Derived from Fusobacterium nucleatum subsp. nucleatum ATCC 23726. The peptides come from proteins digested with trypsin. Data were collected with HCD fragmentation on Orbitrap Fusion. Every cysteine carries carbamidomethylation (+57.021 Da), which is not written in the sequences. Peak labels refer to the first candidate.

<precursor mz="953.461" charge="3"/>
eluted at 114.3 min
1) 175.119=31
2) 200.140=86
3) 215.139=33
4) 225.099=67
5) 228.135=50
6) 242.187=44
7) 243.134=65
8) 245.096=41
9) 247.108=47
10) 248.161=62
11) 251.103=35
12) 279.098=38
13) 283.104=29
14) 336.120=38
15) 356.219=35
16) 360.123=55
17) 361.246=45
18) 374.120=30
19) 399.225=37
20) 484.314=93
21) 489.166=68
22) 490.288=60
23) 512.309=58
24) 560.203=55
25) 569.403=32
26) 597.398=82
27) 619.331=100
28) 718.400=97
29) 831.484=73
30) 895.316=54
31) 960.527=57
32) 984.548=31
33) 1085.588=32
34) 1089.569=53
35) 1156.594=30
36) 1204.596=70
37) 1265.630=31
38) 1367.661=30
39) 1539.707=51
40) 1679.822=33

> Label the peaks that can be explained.
248.161,y2 +TK
361.246,y3 +L
490.288,y4 +E
619.331,y5 +E
718.400,y6 +V
831.484,y7 +L
960.527,y8 +E
1089.569,y9 +E
1204.596,y10 +D
1367.661,y11 +Y
1539.707,y13 +GD
242.187,b2 +LK
484.314,b4 +IE
597.398,b5 +I
1156.594,b10
569.403,a5
215.139,int LT
243.134,int IE
245.096,int PM(+15.99)
251.103,int DY-CO
279.098,int DY
336.120,int YGD
356.219,int IEI
360.123,int PM(+15.99)D
374.120,int DEE
489.166,int PM(+15.99)DE
560.203,int PM(+15.99)DEA

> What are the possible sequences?
#1 LKIEIPM(+15.99)DEAYGDYDEELVEELTK, probability 99%

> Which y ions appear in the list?
y2, y3, y4, y5, y6, y7, y8, y9, y10, y11 and y13.

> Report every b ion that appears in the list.
b2, b4, b5 and b10.

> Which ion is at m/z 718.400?
The peak at m/z 718.400 is y6: the last 6 residues (VEELTK), charge 1+.

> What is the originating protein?
Peptidyl-prolyl cis-trans isomerase (slyD, D5RCP9), residues 59 to 82.